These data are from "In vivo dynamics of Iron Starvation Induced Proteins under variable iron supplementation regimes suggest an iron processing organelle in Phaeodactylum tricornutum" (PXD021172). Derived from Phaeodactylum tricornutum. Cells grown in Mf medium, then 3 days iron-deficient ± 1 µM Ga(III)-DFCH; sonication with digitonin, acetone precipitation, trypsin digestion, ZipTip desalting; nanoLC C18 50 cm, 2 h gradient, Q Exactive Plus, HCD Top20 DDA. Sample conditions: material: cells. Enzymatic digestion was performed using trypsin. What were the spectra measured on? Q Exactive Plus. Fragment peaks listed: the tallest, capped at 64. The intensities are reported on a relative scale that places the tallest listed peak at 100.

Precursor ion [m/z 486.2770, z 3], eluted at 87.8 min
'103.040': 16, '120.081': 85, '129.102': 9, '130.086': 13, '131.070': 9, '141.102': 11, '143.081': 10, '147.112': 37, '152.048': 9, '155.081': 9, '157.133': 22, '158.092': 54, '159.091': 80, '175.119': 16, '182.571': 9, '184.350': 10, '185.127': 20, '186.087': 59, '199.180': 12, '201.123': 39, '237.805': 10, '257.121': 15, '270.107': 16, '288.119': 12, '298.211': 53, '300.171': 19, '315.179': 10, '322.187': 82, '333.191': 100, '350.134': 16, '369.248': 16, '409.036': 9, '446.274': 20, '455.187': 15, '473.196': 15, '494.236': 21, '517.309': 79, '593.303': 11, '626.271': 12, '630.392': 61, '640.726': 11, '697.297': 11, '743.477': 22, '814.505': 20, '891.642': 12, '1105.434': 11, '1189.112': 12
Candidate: NAATDVAALLALWK
Certainty: 99%
Mods: none; Formula: C67H109N17O19; Precursor error: +0.4 ppm; Share of listed intensity explained: 65%; Cleavages seen: 10 of 13; From protein: TOG domain-containing protein (PHATRDRAFT_49748, B7GBS0); Taxon: Phaeodactylum tricornutum; Residues whose order the peaks leave open: N1-A2, T4-D5, V6-A7
Labelled peaks: {"129.102": "y1-H2O", "130.086": "y1-NH3", "143.081": "AA internal", "147.112": "y1", "157.133": "AL-CO internal", "158.092": "a2", "159.091": "imm(W)", "185.127": "AL internal", "186.087": "b2", "257.121": "b3", "270.107": "ATD-H2O internal", "288.119": "ATD internal", "298.211": "ALL internal", "300.171": "LW internal", "315.179": "y2-H2O", "333.191": "y2", "369.248": "AALL internal", "446.274": "y3", "455.187": "b5-H2O", "473.196": "b5", "517.309": "y4", "626.271": "b7-NH3", "630.392": "y5", "743.477": "y6", "814.505": "y7"}